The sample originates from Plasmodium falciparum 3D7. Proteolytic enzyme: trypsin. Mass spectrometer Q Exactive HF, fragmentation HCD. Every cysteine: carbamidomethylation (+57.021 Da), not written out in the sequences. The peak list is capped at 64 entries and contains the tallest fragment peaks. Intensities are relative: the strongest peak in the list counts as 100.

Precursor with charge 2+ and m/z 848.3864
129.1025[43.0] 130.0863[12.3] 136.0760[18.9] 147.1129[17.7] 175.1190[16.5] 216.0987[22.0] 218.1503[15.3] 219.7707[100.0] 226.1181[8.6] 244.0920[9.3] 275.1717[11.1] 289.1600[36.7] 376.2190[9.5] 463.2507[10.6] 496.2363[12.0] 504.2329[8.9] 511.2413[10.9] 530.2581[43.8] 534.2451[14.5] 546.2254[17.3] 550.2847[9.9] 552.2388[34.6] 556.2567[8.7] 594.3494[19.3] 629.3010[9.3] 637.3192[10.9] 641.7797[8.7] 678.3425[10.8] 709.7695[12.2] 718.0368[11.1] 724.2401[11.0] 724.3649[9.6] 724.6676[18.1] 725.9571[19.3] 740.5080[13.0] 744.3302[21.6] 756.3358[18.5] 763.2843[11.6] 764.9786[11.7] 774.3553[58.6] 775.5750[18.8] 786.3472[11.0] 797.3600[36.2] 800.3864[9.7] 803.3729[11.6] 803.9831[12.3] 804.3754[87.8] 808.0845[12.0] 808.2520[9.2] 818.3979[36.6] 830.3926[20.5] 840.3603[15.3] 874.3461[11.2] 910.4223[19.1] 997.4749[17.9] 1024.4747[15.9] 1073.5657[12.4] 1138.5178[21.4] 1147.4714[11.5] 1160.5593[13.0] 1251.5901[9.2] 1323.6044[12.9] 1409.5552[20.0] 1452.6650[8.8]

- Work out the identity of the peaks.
  y1 +K 147.11; y2 +A 218.15; y3 +G 275.17; y4 +T 376.22; y5 +S 463.25; y6 +S 550.28; y7 +S 637.32; y9 +LC 910.42; y10 +N 1024.47; y11 +N 1138.52; y12 +L 1251.59; b2 +TN 216.10; b7 786.35; y1-H2O 129.10; y1-NH3 130.09; y10-NH3++ 504.23

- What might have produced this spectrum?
  TNNDLNNLCSSSTGAK (prob. 0.99)

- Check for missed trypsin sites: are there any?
  Zero missed sites.